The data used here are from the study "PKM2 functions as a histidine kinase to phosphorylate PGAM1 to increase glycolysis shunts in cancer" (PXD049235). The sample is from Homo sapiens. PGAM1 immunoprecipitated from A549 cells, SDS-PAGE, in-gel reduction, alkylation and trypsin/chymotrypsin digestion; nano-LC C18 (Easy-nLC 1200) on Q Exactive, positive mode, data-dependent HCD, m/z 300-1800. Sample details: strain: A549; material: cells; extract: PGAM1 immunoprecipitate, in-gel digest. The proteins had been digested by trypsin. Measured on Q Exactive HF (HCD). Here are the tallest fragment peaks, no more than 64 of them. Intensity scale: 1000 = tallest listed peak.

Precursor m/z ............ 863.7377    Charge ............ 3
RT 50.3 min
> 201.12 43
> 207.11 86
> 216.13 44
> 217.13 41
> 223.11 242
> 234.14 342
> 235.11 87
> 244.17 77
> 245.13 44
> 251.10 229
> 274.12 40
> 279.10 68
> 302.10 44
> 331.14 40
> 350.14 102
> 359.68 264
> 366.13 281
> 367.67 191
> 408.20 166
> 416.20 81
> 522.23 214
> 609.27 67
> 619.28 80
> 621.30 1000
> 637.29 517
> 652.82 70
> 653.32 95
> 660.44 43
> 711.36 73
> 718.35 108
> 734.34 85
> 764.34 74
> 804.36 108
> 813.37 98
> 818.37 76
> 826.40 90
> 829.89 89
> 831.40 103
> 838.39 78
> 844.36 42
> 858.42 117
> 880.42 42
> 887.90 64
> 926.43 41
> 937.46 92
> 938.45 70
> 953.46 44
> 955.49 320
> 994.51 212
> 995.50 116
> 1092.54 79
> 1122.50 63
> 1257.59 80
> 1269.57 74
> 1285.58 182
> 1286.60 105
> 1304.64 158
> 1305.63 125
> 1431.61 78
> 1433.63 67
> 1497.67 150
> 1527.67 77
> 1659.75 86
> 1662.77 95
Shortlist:
- RSYDVPPPPM[+15.9949]EPDHPFYSNISK - very likely, 85%
Error: -3.6 ppm | Observed mass: 2588.191 Da | Order not fixed by the main ion series: R1-D4, P8-E11, P12-D13, P15-F16, Y17-I20, S21-K22
Peak annotations: 201.12 = internal IS; 216.13 = y2-H2O; 217.13 = internal PF-CO; 223.11 = internal SY-CO; 234.14 = y2; 245.13 = internal PF; 251.10 = internal SY; 279.10 = internal YD; 359.68 = b6^2+; 366.13 = internal SYD; 408.20 = b7^2+; 522.23 = b4; 621.30 = b5; 652.82 = y11^2+; 711.36 = y6; 718.35 = b6; 887.90 = y15^2+; 937.46 = y8-H2O; 938.45 = y8-NH3; 955.49 = y8; 1092.54 = y9; 1257.59 = a11; 1285.58 = b11; 1286.60 = y11-H2O; 1304.64 = y11; 1497.67 = b13; 1659.75 = y14-H2O